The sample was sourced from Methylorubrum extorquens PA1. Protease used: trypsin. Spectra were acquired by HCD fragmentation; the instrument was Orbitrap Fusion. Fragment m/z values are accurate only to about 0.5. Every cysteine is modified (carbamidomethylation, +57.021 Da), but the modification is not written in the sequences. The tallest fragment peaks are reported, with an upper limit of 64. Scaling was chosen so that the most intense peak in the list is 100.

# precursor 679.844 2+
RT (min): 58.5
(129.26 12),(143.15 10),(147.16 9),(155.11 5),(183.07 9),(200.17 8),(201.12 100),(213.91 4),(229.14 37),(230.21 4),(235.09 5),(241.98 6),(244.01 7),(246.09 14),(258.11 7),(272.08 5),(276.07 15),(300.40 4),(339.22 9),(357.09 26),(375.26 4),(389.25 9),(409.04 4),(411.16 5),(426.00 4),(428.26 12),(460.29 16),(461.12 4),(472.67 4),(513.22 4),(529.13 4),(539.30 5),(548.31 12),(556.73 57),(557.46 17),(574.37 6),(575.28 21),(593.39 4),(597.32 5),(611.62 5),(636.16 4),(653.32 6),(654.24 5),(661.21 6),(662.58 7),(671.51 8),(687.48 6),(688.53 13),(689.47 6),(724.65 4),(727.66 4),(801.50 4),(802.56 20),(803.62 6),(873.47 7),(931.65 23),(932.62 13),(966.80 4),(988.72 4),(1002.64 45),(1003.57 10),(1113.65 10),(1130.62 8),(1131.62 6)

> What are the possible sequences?
DLQAENLDALEK (confidence 99%)

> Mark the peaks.
147.16 is y_1, 276.07 is y_2, 389.25 is y_3, 460.29 is y_4, 575.28 is y_5, 688.53 is y_6, 802.56 is y_7, 931.65 is y_8, 1002.64 is y_9, 1130.62 is y_10, 229.14 is b_2, 357.09 is b_3, 428.26 is b_4, 129.26 is y_1-H2O, 258.11 is y_2-H2O, 1113.65 is y_10-NH3, 556.73 is y_10-H2O 2+, 339.22 is b_3-H2O, 411.16 is b_4-NH3, 539.30 is b_5-H2O, 653.32 is b_6-H2O, 201.12 is a_2, 557.46 is b_5 or y_5-H2O, 461.12 is y_4 iso1, 689.47 is y_6 iso1, 803.62 is y_7 iso1, 932.62 is y_8 iso1, 1003.57 is y_9 iso1, 1131.62 is y_10 iso1

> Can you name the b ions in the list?
b2, b3 and b4.

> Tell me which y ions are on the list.
y1, y2, y3, y4, y5, y6, y7, y8, y9 and y10.